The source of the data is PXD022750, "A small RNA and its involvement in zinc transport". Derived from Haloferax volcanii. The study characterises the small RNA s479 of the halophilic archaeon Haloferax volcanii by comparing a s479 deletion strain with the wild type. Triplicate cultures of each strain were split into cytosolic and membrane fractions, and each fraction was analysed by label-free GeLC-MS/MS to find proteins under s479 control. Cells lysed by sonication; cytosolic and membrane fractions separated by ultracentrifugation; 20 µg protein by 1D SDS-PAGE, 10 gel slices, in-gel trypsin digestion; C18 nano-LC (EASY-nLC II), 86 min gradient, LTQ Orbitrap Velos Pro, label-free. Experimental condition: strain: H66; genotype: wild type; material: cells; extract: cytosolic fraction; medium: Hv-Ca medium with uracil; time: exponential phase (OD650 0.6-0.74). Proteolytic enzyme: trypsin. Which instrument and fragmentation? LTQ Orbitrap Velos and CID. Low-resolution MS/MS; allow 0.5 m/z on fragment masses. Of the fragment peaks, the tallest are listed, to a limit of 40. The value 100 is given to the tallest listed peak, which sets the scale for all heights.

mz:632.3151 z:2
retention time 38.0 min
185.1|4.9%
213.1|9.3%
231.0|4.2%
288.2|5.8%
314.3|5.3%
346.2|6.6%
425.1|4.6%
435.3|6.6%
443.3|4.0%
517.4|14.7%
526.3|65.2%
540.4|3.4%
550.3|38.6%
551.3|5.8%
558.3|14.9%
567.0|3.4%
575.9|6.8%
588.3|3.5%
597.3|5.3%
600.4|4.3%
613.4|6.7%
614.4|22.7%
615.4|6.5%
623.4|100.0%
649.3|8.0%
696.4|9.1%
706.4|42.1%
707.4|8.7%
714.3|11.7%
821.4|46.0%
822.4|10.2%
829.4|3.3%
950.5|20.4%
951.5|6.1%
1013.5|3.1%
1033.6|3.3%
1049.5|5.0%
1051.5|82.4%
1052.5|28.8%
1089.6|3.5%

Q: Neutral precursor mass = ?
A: Result 1262.616 Da; calc: (m/z − 1.00728) × 2.

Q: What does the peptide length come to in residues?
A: It has 11 residues.

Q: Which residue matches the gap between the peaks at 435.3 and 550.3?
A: Gap 115.0: aspartate (D), residue mass 115.0.

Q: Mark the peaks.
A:
288.2: y2
435.3: y3
550.3: y4
649.3: y5
706.4: y6
821.4: y7
950.5: y8
1051.5: y9
526.3: y9++
575.9: y10++
213.1: b2
314.3: b3
443.3: b4
558.3: b5
714.3: b7
829.4: b8
1089.6: b10
1033.6: y9-H2O
517.4: y9-H2O++
425.1: b4-H2O
540.4: b5-H2O
597.3: b6-H2O
696.4: b7-H2O
185.1: a2
623.4: precursor-H2O++
551.3: y4 13C
707.4: y6 13C
822.4: y7 13C
951.5: y8 13C
1052.5: y9 13C

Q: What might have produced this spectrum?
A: LVTEDGVDM[+15.9949]LR, probability 99%

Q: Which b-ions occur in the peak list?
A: b2, b3, b4, b5, b7, b8 and b10.